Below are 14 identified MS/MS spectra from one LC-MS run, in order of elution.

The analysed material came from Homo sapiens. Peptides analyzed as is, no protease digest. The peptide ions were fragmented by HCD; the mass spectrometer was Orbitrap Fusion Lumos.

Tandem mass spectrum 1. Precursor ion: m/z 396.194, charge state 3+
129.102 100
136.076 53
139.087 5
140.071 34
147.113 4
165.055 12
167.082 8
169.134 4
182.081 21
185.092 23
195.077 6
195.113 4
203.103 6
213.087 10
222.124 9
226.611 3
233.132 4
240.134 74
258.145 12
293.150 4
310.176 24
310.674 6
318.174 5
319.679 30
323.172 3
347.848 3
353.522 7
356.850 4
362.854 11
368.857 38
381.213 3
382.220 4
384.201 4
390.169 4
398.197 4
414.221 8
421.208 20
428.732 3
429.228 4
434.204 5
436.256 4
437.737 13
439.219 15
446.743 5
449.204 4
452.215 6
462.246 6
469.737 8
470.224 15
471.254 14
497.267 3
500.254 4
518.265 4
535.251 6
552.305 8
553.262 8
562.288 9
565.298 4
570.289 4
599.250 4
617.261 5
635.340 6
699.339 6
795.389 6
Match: ETEKM(ox)IEKY, 0.99
Backbone bonds with an ion: 6 of 8
Annotation: 182.081 (y1), 310.176 (y2), 439.219 (y3), 552.305 (y4), 699.339 (y5), 414.221 (y6 2+), 293.150 (y2-NH3), 421.208 (y3-H2O), 635.340 (y5-CH4SO), 382.220 (y6-CH4SO 2+), 469.737 (y7-H2O 2+), 213.087 (b2-H2O), 470.224 (b4-H2O), 617.261 (b5-H2O), 203.103 (a2), 390.169 (M(ox)IE internal), 518.265 (EKM(ox)I internal), 136.076 (imm. Y)

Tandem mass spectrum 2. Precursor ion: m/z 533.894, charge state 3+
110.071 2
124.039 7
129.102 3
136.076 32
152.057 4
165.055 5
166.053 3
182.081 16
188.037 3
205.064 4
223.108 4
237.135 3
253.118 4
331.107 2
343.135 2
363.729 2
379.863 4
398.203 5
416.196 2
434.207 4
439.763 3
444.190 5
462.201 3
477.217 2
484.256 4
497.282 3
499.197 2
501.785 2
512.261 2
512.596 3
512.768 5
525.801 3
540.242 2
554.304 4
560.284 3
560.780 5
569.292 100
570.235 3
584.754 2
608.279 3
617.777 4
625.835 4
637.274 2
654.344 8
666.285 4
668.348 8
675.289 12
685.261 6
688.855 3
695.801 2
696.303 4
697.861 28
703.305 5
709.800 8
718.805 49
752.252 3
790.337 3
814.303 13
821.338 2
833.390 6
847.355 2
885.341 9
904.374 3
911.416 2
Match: YSDRSSGGSYRDSY, 0.99
Backbone bonds with an ion: 10 of 13; Taxon: Homo sapiens
Annotation: 182.081 (y1), 540.242 (y4), 703.305 (y5), 790.337 (y6), 847.355 (y7), 904.374 (y8), 617.777 (y11 2+), 675.289 (y12 2+), 718.805 (y13 2+), 666.285 (b12 2+), 709.800 (b13 2+), 223.108 (a2), 136.076 (imm. Y)

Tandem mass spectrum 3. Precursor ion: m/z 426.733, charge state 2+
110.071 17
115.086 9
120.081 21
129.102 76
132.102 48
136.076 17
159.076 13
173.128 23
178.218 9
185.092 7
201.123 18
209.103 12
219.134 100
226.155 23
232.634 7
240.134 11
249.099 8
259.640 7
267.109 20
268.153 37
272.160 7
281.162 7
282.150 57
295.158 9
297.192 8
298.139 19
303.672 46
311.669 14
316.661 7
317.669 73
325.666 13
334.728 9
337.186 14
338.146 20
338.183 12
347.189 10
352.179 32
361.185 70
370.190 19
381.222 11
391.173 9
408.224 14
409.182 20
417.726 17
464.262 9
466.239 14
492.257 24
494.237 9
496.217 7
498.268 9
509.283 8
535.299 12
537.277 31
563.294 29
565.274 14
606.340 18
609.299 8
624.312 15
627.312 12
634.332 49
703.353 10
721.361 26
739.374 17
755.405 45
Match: PKEHAASL, 0.99
Backbone bonds with an ion: 7 of 7; Taxon: Homo sapiens
Annotation: 132.102 (y1), 219.134 (y2), 498.268 (y5), 627.312 (y6), 755.405 (y7), 226.155 (b2), 492.257 (b4), 563.294 (b5), 282.150 (b5 2+), 634.332 (b6), 317.669 (b6 2+), 721.361 (b7), 361.185 (b7 2+), 201.123 (y2-H2O), 272.160 (y3-H2O), 609.299 (y6-H2O), 337.186 (b3-H2O), 703.353 (b7-H2O), 352.179 (b7-H2O 2+), 464.262 (a4), 535.299 (a5), 606.340 (a6), 417.726 (precursor-H2O 2+), 159.076 (AS internal), 209.103 (HA internal), 249.099 (EH-H2O internal), 267.109 (EH internal), 338.146 (EHA internal), 409.182 (EHAA internal), 466.239 (KEHA internal), 110.071 (imm. H)

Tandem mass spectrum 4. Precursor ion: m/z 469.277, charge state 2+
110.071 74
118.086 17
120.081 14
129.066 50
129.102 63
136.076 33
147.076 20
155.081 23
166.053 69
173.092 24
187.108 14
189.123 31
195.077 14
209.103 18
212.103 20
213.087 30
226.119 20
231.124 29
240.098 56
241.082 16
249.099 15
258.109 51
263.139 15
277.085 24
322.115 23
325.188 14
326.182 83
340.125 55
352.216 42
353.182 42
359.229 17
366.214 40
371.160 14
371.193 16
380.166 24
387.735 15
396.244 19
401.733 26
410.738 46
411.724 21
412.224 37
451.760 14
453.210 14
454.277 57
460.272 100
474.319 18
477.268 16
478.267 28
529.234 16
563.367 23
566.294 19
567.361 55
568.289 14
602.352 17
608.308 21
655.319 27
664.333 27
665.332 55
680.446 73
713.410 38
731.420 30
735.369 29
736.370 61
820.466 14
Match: EQLIKHAV, 0.99
Backbone bonds with an ion: 6 of 7; Taxon: Homo sapiens
Annotation: 118.086 (y1), 189.123 (y2), 326.182 (y3), 454.277 (y4), 567.361 (y5), 680.446 (y6), 258.109 (b2), 371.193 (b3), 820.466 (b7), 410.738 (b7 2+), 396.244 (y7-NH3 2+), 240.098 (b2-H2O), 241.082 (b2-NH3), 353.182 (b3-H2O), 731.420 (b6-H2O), 366.214 (b6-H2O 2+), 401.733 (b7-H2O 2+), 460.272 (precursor-H2O 2+), 209.103 (HA internal), 110.071 (imm. H)

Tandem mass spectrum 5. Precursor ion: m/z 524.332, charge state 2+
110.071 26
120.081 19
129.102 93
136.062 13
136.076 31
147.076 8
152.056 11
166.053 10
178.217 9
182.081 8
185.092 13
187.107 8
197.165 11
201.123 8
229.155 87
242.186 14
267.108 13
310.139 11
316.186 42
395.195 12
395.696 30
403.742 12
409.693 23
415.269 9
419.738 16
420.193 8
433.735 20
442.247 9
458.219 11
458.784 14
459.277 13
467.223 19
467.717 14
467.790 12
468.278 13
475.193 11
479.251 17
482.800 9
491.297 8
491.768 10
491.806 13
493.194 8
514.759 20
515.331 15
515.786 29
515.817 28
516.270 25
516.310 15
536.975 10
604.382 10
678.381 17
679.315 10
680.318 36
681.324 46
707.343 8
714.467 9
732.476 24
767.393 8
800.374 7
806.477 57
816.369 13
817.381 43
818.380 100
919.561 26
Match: KLKAKYPSL, 0.99
Backbone bonds with an ion: 7 of 8; Taxon: Homo sapiens
Annotation: 316.186 (y3), 479.251 (y4), 678.381 (y6), 806.477 (y7), 403.742 (y7 2+), 919.561 (y8), 242.186 (b2), 732.476 (b6), 415.269 (b7 2+), 458.784 (b8 2+), 201.123 (y2-H2O), 714.467 (b6-H2O), 515.331 (precursor-H2O 2+), 515.817 (precursor-NH3 2+), 491.297 (KAKY internal), 136.076 (imm. Y)

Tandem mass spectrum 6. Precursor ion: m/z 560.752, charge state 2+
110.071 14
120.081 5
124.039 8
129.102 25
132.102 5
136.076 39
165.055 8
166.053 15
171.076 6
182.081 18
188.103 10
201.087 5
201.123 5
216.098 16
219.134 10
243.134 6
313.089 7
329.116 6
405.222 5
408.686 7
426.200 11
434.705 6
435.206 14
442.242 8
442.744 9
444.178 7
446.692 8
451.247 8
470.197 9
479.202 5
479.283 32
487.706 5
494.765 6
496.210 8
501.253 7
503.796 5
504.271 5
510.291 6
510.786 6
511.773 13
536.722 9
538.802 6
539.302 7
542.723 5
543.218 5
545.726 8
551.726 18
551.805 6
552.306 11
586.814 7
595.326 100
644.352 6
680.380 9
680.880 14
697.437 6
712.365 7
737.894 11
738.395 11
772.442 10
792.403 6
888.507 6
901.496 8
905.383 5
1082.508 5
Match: NTEFKATM(ox)Y, 0.90
Backbone bonds with an ion: 3 of 8; Taxon: Homo sapiens
Annotation: 182.081 (y1), 329.116 (y2), 216.098 (b2), 792.403 (b7), 712.365 (y6-CH4SO), 188.103 (a2), 120.081 (imm. F), 136.076 (imm. Y)

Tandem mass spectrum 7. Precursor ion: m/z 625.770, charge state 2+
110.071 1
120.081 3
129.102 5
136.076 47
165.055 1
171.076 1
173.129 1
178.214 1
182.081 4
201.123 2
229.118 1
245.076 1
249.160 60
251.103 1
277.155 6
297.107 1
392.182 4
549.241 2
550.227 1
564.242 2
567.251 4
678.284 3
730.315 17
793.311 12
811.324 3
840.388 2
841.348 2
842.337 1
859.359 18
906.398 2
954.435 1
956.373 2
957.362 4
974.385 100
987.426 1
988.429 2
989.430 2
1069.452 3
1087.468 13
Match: YIDEYRNDY, 0.99
Backbone bonds with an ion: 8 of 8; Taxon: Homo sapiens
Annotation: 182.081 (y1), 297.107 (y2), 567.251 (y4), 730.315 (y5), 859.359 (y6), 974.385 (y7), 1087.468 (y8), 277.155 (b2), 392.182 (b3), 840.388 (b6), 954.435 (b7), 1069.452 (b8), 549.241 (y4-H2O), 550.227 (y4-NH3), 841.348 (y6-H2O), 842.337 (y6-NH3), 956.373 (y7-H2O), 957.362 (y7-NH3), 249.160 (a2), 201.123 (ID-CO internal), 229.118 (ID internal), 245.076 (DE internal), 564.242 (DEYR internal), 136.076 (imm. Y)

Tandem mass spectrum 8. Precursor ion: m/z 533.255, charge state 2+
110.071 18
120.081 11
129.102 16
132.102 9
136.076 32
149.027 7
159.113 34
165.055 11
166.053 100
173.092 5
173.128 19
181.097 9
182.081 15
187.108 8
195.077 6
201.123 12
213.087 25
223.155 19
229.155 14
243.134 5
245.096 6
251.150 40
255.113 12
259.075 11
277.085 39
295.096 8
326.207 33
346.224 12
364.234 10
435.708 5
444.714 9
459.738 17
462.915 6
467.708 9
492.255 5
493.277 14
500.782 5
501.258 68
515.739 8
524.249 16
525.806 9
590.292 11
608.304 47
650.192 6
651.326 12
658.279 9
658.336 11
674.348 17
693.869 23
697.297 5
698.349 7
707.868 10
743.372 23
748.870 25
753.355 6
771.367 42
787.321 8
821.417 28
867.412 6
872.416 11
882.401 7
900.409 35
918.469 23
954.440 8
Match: M(ox)PFEREQL, 0.90
Backbone bonds with an ion: 4 of 7; Taxon: Homo sapiens
Annotation: 132.102 (y1), 674.348 (y5), 821.417 (y6), 918.469 (y7), 459.738 (y7 2+), 245.096 (b2), 467.708 (b7 2+), 243.134 (y2-NH3), 181.097 (b2-CH4SO), 501.258 (precursor-CH4SO 2+), 524.249 (precursor-H2O 2+), 120.081 (imm. F)

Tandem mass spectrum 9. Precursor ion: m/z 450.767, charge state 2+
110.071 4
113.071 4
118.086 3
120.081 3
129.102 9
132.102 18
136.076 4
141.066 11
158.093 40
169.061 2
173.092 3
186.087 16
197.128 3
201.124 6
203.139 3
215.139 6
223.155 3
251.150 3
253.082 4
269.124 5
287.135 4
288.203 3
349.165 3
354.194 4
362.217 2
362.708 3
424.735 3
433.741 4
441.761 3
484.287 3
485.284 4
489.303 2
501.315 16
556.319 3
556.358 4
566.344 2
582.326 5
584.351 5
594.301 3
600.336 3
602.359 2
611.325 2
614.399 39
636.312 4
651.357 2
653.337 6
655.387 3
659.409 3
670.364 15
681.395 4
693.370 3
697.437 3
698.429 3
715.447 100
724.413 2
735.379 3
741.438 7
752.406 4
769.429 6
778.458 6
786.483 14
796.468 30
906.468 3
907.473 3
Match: NATIRNVL, 0.99
Backbone bonds with an ion: 7 of 7
Annotation: 132.102 (y1), 501.315 (y4), 614.399 (y5), 715.447 (y6), 786.483 (y7), 186.087 (b2), 287.135 (b3), 556.319 (b5), 670.364 (b6), 769.429 (b7), 484.287 (y4-NH3), 697.437 (y6-H2O), 169.061 (b2-NH3), 269.124 (b3-H2O), 653.337 (b6-NH3), 752.406 (b7-NH3), 158.093 (a2), 741.438 (a7), 441.761 (precursor-H2O 2+), 173.092 (AT internal), 197.128 (TI-H2O internal), 215.139 (TI internal), 485.284 (TIRN internal)

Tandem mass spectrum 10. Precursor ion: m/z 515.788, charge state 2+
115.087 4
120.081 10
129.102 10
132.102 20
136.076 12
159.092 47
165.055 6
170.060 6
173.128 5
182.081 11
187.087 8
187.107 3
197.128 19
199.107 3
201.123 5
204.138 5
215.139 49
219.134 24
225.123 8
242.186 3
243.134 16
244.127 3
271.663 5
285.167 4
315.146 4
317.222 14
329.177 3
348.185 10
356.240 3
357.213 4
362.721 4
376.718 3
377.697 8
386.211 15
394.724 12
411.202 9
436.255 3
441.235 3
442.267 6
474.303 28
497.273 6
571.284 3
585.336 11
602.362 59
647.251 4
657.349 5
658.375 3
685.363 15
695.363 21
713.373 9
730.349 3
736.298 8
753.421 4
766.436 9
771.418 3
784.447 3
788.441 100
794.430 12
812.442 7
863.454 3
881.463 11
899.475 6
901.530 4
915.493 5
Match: ELWQRVSL, 0.99
Backbone bonds with an ion: 7 of 7; Taxon: Homo sapiens
Annotation: 132.102 (y1), 219.134 (y2), 474.303 (y4), 602.362 (y5), 788.441 (y6), 394.724 (y6 2+), 901.530 (y7), 243.134 (b2), 713.373 (b5), 812.442 (b6), 899.475 (b7), 201.123 (y2-H2O), 585.336 (y5-NH3), 771.418 (y6-NH3), 386.211 (y6-NH3 2+), 225.123 (b2-H2O), 411.202 (b3-H2O), 695.363 (b5-H2O), 348.185 (b5-H2O 2+), 794.430 (b6-H2O), 881.463 (b7-H2O), 441.235 (b7-H2O 2+), 215.139 (a2), 784.447 (a6), 187.107 (VS internal), 285.167 (QR internal), 315.146 (WQ internal), 159.092 (imm. W)

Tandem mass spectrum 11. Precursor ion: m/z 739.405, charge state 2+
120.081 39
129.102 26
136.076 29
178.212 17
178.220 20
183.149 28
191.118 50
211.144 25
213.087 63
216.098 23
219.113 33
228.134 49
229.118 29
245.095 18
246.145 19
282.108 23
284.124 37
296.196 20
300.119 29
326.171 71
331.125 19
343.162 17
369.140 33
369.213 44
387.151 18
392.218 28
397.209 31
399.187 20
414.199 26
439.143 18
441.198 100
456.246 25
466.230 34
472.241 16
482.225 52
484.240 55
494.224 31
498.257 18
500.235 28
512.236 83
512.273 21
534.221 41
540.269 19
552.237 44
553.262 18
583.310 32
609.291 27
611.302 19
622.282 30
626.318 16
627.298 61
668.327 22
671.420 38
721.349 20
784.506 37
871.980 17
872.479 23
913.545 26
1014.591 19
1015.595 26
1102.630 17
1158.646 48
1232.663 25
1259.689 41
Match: AFTGSTEIGRVIQV, 0.99
Backbone bonds with an ion: 7 of 13; Taxon: Homo sapiens
Annotation: 246.145 (y2), 671.420 (y6), 784.506 (y7), 913.545 (y8), 1014.591 (y9), 1158.646 (y11), 1259.689 (y12), 219.113 (b2), 1232.663 (b12), 228.134 (y2-H2O), 229.118 (y2-NH3), 191.118 (a2), 120.081 (imm. F)

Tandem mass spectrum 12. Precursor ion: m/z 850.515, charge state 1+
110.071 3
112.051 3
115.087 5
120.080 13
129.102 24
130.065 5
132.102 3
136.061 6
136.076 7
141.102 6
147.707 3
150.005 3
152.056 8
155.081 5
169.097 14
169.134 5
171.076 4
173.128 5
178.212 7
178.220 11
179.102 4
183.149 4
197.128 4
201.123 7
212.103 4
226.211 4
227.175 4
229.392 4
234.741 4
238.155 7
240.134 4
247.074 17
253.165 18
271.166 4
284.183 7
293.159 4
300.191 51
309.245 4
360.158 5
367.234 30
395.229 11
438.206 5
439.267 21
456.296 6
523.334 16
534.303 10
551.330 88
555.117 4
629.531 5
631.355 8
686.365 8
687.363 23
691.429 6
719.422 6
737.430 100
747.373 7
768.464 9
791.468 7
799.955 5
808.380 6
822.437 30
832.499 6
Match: LSPPRPAL, 0.98
Backbone bonds with an ion: 5 of 7; Taxon: Homo sapiens
Annotation: 132.102 (y1), 300.191 (y3), 456.296 (y4), 737.430 (y7), 201.123 (b2), 395.229 (b4), 551.330 (b5), 719.422 (b7), 439.267 (y4-NH3), 534.303 (b5-NH3), 631.355 (b6-NH3), 173.128 (a2), 367.234 (a4), 523.334 (a5), 691.429 (a7), 832.499 (precursor-H2O), 141.102 (PA-CO internal), 169.097 (PA internal)

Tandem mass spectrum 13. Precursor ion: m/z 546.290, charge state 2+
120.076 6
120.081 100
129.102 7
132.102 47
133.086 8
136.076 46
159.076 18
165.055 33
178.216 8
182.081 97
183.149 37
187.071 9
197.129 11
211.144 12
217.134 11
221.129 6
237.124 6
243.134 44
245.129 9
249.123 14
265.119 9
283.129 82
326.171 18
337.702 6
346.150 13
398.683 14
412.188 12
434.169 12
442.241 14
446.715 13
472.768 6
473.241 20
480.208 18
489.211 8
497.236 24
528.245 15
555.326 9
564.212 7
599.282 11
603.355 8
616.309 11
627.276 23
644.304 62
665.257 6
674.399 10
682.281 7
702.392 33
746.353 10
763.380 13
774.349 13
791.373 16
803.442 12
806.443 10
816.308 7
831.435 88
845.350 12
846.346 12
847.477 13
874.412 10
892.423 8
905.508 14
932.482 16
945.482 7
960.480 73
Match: DAVRLFEEL, 0.99
Backbone bonds with an ion: 7 of 8; Taxon: Homo sapiens
Annotation: 132.102 (y1), 806.443 (y6), 905.508 (y7), 187.071 (b2), 442.241 (b4), 555.326 (b5), 702.392 (b6), 831.435 (b7), 960.480 (b8), 243.134 (y2-H2O), 159.076 (a2), 674.399 (a6), 803.442 (a7), 932.482 (a8), 120.081 (imm. F)

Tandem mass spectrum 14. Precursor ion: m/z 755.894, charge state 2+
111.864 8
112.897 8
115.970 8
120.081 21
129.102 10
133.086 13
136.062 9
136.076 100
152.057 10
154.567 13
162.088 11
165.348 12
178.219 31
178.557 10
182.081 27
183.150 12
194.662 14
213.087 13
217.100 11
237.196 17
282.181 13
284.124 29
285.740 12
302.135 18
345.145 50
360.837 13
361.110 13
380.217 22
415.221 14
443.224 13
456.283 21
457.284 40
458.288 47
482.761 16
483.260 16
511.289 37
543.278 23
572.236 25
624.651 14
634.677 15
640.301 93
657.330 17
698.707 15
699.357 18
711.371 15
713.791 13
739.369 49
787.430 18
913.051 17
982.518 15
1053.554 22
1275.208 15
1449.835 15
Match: ATELQPALSAALYY, 0.99
Backbone bonds with an ion: 8 of 13; Taxon: Homo sapiens
Annotation: 182.081 (y1), 345.145 (y2), 302.135 (b3), 415.221 (b4), 543.278 (b5), 711.371 (b7), 982.518 (b10), 1053.554 (b11), 284.124 (b3-H2O), 282.181 (PAL internal), 511.289 (PALSAA internal), 136.076 (imm. Y)